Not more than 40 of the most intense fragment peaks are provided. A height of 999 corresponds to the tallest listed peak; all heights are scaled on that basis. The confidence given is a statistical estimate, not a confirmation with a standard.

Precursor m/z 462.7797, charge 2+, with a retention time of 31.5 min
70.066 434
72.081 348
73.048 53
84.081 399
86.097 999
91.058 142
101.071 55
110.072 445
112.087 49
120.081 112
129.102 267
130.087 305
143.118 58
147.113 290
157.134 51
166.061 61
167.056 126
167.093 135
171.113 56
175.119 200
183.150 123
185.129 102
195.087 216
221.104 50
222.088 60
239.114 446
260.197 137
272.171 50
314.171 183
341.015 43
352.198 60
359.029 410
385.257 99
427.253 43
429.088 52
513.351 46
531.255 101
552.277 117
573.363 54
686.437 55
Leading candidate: THIAEILK 0.99
Calculated monoisotopic mass: 923.5440 Da
Error: +0.9 ppm
Explained intensity: 57%
Backbone bonds with an ion: 5 of 7
Measured neutral mass: 923.545 Da
Residues whose order the peaks leave open: T1-H2, A4-E5
Explained peaks: {"84.081": "immonium K-NH3", "86.097": "immonium L/I", "110.072": "immonium H", "129.102": "y_1-H2O", "130.087": "y_1-NH3", "147.113": "y_1", "157.134": "internal IA-CO", "185.129": "internal IA", "221.104": "b_2-H2O", "239.114": "b_2", "260.197": "y_2", "314.171": "internal IAE", "352.198": "b_3", "427.253": "internal IAEI", "552.277": "b_5", "573.363": "y_5", "686.437": "y_6"}

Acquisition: In terms of species, the sample is from Microbacterium sp. LEw-1055. The sample: strain: Viu22. Digestion of the proteins employed trypsin. Instrument = Q Exactive HF.